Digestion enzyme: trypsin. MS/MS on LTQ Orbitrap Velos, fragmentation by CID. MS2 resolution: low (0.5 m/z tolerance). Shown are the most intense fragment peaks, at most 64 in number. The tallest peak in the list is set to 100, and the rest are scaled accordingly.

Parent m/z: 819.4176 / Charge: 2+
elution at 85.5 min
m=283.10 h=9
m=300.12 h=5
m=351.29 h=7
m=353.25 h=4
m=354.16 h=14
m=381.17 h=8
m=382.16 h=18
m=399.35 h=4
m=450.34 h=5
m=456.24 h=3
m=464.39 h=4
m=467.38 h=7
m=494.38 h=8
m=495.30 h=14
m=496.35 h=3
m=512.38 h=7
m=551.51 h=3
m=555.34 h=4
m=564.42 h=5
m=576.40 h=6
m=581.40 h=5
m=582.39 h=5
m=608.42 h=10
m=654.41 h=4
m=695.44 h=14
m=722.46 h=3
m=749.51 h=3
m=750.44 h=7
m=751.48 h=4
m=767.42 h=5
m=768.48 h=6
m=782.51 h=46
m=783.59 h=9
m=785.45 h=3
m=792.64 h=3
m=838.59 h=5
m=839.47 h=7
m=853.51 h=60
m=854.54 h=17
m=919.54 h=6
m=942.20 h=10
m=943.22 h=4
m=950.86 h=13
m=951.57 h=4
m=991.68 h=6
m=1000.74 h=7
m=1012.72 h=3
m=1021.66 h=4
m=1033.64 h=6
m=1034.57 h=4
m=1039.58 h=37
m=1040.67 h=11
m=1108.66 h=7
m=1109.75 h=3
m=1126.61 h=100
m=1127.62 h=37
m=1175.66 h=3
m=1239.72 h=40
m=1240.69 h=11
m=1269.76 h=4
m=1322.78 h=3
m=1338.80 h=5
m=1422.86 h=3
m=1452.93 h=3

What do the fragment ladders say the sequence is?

The precursor at m/z 819.4176 with charge 2+ has a neutral mass of 1636.821 Da.

y series, read from the C-terminus, starting from water plus a proton (19.018):
y? 351.29: +332.27 = a gap (residues unknown)
y? 464.39: +113.10 = L/I
y? 551.51: +87.12 = S
y? 608.42: +56.91 = G
y? 695.44: +87.02 = S
y? 782.51: +87.07 = S
y? 853.51: +71.00 = A
y? 1039.58: +186.07 = W
y? 1126.61: +87.03 = S
y? 1239.72: +113.11 = L/I
y? 1338.80: +99.08 = V
y? 1452.93: +114.13 = N
The last y ion falls 184.90 short of MH+, which corresponds to maybe A + N, or G + K/Q; order not shown

b series, read from the N-terminus, beginning at a proton (1.007):
b? 300.12: +299.11 = maybe L/I + W; order not shown
b? 399.35: +99.23 = V
b? 512.38: +113.03 = L/I
b? 785.45: +273.07 = maybe C(+57.02) + L/I, or S + W; order not shown

The steps fix <184.90>NVLSWASSGSL<332.27>, where a mass stands for residues that they leave open. L = Leu or Ile.

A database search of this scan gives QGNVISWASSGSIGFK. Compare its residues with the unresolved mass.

184.90: QG, 185.080 by calculation
332.27: GFK, 332.185 by calculation
Total: 1636.821 Da calculated, 1636.821 Da from the precursor.

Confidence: 99%
Explained peaks: 351.29 y3, 464.39 y4, 551.51 y5, 608.42 y6, 695.44 y7, 782.51 y8, 853.51 y9, 1039.58 y10, 1126.61 y11, 1239.72 y12, 1338.80 y13, 1452.93 y14, 300.12 b3, 399.35 b4, 512.38 b5, 785.45 b7, 1021.66 y10-18, 1108.66 y11-18, 283.10 b3-17, 381.17 b4-18, 382.16 b4-17, 494.38 b5-18, 495.30 b5-17, 581.40 b6-18, 582.39 b6-17, 767.42 b7-18, 768.48 b7-17, 838.59 b8-18, 839.47 b8-17, 1269.76 b13-18, 496.35 b5-17 isotope, 783.59 y8 isotope, 854.54 y9 isotope, 1040.67 y10 isotope, 1109.75 y11-18 isotope, 1127.62 y11 isotope, 1240.69 y12 isotope